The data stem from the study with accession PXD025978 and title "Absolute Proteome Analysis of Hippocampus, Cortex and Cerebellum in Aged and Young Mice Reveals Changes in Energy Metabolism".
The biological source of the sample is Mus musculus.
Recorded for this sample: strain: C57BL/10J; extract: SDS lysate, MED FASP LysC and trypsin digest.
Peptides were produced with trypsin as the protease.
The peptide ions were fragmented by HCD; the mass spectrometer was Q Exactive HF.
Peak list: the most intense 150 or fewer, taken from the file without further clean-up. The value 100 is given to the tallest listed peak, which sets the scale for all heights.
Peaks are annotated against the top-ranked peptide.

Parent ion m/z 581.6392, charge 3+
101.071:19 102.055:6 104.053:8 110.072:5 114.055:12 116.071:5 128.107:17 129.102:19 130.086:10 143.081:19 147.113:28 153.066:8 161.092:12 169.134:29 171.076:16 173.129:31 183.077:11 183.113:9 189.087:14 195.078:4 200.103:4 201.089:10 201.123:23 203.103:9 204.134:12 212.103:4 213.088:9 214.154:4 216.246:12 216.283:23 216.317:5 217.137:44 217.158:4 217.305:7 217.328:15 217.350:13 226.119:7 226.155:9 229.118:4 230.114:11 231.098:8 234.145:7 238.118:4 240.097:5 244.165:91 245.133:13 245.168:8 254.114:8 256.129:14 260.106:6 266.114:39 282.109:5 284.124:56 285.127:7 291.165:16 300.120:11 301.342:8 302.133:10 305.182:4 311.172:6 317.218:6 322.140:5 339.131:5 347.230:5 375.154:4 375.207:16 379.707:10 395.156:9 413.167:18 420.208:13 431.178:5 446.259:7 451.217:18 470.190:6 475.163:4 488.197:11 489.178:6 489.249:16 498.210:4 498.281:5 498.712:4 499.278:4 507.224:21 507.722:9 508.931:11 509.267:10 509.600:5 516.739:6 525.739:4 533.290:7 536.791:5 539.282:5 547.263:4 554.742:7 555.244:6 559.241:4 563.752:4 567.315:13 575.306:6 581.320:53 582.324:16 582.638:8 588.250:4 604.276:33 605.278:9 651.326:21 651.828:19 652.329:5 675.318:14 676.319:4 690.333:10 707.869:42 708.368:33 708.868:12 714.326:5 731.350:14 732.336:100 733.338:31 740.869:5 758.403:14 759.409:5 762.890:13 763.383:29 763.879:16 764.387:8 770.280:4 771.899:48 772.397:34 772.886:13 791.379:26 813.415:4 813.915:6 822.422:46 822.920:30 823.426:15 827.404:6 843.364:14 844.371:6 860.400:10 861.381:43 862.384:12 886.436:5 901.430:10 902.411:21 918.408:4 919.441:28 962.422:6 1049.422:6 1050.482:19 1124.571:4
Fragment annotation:
147.11 y1
234.15 y2
291.17 y3
420.21 y4
533.29 y5
758.40 y7
379.71 y7++
536.79 y10++
651.33 y12++
707.87 y13++
771.90 y14++
822.42 y15++
201.12 b2
129.10 y1-H2O
130.09 y1-NH3
762.89 y14-H2O++
763.38 y14-NH3++
813.42 y15-H2O++
813.92 y15-NH3++
183.11 b2-H2O
311.17 b3-H2O
539.28 b5-NH3
173.13 a2
238.12 int SAP-H2O
256.13 int SAP
101.07 immonium Q
102.06 immonium E
651.83 y12++ isotope
652.33 y12++ 2nd isotope
708.37 y13++ isotope
708.87 y13++ 2nd isotope
759.41 y7 isotope
763.88 y14-NH3++ isotope
764.39 y14-NH3++ 2nd isotope
772.40 y14++ isotope
822.92 y15++ isotope
823.43 y15++ 2nd isotope
Plausible peptides: {"VTQINDRSAPQIEGSK": "99%"}
Mods: none; Chemical formula: C72H123N23O27; Error: -0.1 ppm; Bond coverage: 11 of 15; Protein match: WAS/WASL-interacting protein family member 3 (Wipf3, P0C7L0); Measured neutral mass: 1741.896 Da; Residues the ladder does not order: N5-D6, R7-A9, P10-Q11
Probably co-isolated: IMQTDEEIGK, charge 2, m/z 582.29; its peaks: y2 204.13, b2 245.13, y3 317.22, y4 446.26, y5 575.31, y6 690.33, y7 791.38, y8 919.44, y9 1050.48